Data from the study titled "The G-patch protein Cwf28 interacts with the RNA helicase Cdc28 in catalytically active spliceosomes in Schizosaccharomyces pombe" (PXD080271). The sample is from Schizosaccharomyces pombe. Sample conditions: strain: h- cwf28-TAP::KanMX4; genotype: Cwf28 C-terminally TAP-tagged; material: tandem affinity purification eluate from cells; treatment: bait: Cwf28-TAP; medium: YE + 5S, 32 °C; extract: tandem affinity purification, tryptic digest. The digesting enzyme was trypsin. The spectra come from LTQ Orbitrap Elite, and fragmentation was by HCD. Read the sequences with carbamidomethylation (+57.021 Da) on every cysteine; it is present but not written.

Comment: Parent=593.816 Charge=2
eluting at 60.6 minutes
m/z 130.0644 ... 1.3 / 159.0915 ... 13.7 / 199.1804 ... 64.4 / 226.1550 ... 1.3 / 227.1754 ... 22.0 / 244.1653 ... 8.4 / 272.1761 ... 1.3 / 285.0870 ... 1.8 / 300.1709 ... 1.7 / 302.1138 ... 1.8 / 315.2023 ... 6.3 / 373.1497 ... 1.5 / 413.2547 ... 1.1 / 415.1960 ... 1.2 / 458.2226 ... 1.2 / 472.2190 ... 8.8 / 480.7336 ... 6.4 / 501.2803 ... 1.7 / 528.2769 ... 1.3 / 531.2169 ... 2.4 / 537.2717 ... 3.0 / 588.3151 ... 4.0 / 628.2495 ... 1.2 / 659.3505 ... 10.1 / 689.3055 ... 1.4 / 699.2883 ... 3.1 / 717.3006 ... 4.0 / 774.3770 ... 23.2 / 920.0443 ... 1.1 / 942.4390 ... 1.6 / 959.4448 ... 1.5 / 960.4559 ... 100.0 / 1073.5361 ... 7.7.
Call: IIWDASWAPK
Probability: 99%
Formula: C58H83N13O14; Share of listed intensity explained: 94%; Bonds covered: 8 of 9; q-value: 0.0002; Observed mass: 1185.617 Da
Marked peaks: 159.0915 [immonium W] | 199.1804 [a2] | 226.1550 [y2-H2O] | 227.1754 [b2] | 244.1653 [y2] | 272.1761 [internal IW-CO] | 300.1709 [internal IW] | 302.1138 [internal WD] | 315.2023 [y3] | 373.1497 [internal WDA] | 413.2547 [b3] | 415.1960 [internal IWD] | 472.2190 [y8-NH3 2+] | 480.7336 [y8 2+] | 501.2803 [y4] | 528.2769 [b4] | 537.2717 [y9 2+] | 588.3151 [y5] | 659.3505 [y6] | 774.3770 [y7] | 942.4390 [y8-H2O] | 960.4559 [y8] | 1073.5361 [y9]